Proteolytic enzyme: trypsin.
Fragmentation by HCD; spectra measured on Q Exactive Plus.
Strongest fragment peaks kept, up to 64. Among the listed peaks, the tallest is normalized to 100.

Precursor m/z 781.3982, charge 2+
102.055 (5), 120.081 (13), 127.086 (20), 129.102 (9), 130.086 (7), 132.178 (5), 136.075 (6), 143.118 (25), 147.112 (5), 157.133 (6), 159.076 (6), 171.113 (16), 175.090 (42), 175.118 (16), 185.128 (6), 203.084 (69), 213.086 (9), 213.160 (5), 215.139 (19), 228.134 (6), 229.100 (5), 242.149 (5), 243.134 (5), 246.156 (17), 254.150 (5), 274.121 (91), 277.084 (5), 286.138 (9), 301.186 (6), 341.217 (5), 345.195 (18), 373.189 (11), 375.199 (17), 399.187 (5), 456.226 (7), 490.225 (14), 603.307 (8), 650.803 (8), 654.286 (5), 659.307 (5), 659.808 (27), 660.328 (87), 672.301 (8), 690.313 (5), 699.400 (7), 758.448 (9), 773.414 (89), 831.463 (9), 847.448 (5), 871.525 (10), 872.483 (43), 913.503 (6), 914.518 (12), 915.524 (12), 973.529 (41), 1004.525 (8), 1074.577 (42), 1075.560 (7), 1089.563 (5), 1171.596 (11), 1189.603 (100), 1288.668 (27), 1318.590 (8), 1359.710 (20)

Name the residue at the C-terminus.
R, that is, arginine.

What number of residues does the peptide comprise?
15 residues in total.

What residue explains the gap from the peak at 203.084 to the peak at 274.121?
The residue mass of alanine (A) is 71.037, which matches the gap of 71.037.

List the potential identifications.
#1 AMAVDTTVLGLDEAR (prob. 0.99)

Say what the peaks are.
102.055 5 imm E
120.081 13 ?
127.086 20 ?
129.102 9 ?
130.086 7 ?
132.178 5 ?
136.075 6 ?
143.118 25 int. AV-CO
147.112 5 ?
157.133 6 ?
159.076 6 ?
171.113 16 int. AV
175.090 42 a2
175.118 16 y1
185.128 6 ?
203.084 69 b2
213.086 9 ?
213.160 5 int. VL
215.139 19 ?
228.134 6 ?
229.100 5 ?
242.149 5 ?
243.134 5 ?
246.156 17 y2
254.150 5 ?
274.121 91 b3
277.084 5 ?
286.138 9 int. AVD
301.186 6 ?
341.217 5 ?
345.195 18 a4
373.189 11 b4
375.199 17 y3
399.187 5 ?
456.226 7 ?
490.225 14 y4
603.307 8 y5
650.803 8 ?
654.286 5 ?
659.307 5 ?
659.808 27 ?
660.328 87 y6
672.301 8 b7-H2O
690.313 5 b7
699.400 7 ?
758.448 9 ?
773.414 89 y7
831.463 9 ?
847.448 5 ?
871.525 10 ?
872.483 43 y8
913.503 6 ?
914.518 12 ?
915.524 12 ?
973.529 41 y9
1004.525 8 ?
1074.577 42 y10
1075.560 7 ?
1089.563 5 ?
1171.596 11 y11-H2O
1189.603 100 y11
1288.668 27 y12
1318.590 8 ?
1359.710 20 y13

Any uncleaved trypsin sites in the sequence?
There are none.

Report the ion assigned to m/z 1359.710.
m/z 1359.710 is identified as y13, representing the last 13 residues (AVDTTVLGLDEAR), charge 1+.

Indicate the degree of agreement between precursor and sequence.
The error is +0.1 ppm, given a calculated m/z of 781.3982.